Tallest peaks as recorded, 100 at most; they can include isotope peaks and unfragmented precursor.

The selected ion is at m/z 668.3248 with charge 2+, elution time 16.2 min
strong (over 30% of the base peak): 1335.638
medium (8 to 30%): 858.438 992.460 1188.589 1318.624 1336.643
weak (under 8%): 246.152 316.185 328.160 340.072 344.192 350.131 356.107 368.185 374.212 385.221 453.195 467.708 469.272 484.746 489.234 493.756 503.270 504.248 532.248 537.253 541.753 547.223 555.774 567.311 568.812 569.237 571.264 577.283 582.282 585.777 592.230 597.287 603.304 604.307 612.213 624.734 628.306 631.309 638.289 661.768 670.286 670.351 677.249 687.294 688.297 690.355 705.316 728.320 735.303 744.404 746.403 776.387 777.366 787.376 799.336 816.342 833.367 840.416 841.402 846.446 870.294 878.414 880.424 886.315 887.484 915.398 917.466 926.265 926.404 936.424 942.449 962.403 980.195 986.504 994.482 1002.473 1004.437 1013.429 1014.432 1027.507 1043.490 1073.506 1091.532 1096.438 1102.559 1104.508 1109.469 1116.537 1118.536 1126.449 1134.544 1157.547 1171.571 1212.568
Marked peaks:
b3	344.19
y4-NH3	489.23
y10-H2O^2	537.25
y11-H2O^2	585.78
y5	603.30
b6-H2O	628.31
y6	690.36
y7	777.37
y8	878.41
y9	992.46
y10-H2O	1073.51
y10	1091.53
y11-NH3	1171.57
y11	1188.59
p	1335.64
p isotope	1336.64
ID: FPVNTSSPTETR
Probability correct: 99%
Close rivals: n/a
Molecular formula: C57H90N16O21
Mass error: -8.7 ppm
Cleavages seen: 7 of 11
Protein: Rho-GTPase-activating protein 8 (PDIGIT_LOCUS14780, A0A9W4USM2)
Position in protein: 738-749
Order not fixed by the main ion series: P8-R12

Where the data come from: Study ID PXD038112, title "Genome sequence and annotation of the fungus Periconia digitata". Species sampled: Periconia digitata. Sample details: strain: Y3 (CNCM I-4278); material: mycelium. The peptides result from digestion with trypsin. Acquired on timsTOF Pro.